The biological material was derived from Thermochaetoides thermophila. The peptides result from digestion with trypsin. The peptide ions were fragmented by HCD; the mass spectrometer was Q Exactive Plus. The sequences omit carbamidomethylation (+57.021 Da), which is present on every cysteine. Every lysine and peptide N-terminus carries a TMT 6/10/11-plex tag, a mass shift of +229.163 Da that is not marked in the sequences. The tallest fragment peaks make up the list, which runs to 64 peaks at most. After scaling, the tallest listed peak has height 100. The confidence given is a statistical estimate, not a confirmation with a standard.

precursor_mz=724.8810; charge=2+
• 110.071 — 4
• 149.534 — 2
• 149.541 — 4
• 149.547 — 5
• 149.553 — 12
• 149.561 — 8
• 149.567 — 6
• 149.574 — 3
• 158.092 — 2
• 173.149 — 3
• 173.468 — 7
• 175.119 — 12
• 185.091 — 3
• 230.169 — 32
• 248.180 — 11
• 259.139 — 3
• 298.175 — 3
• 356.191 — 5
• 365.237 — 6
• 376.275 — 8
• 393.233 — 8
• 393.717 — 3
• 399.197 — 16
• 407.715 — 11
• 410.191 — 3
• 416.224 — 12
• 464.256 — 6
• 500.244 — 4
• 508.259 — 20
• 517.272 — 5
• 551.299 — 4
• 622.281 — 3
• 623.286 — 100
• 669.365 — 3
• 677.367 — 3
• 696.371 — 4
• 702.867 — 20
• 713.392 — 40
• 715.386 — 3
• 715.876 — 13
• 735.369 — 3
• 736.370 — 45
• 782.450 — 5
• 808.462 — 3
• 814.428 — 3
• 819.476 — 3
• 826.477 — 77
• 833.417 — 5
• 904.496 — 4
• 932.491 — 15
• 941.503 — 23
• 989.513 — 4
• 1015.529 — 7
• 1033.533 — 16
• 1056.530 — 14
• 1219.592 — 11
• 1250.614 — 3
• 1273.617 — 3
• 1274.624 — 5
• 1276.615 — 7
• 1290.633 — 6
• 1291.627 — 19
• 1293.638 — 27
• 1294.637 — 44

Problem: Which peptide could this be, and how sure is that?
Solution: YDDIPVTPSGR
Est. probability: 0.99

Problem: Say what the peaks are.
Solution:
ion	m/z
y1-NH3	158.092
y1	175.119
internal PS	185.091
intact tag	230.169
y5^2	259.139
internal PVT	298.175
a1	365.237
b1	393.233
y4-NH3	399.197
y4	416.224
y5-NH3	500.244
b2	508.259
y5	517.272
b3	623.286
y7-NH3	696.371
y7	713.392
parent-H2O^2	715.876
b4	736.370
y8-H2O	808.462
y8	826.477
b5	833.417
a6	904.496
b6	932.491
y9	941.503
b7-H2O	1015.529
b7	1033.533
y10	1056.530

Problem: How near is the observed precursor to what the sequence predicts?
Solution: The m/z should be 724.8828 in theory, so the error is -2.4 ppm.

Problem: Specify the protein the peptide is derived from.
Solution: ATP-dependent RNA helicase DED1 (CTHT_0065070, G0SG53, Chaetomium thermophilum), residues 162 to 172.

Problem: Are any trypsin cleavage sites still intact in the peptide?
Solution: It has none.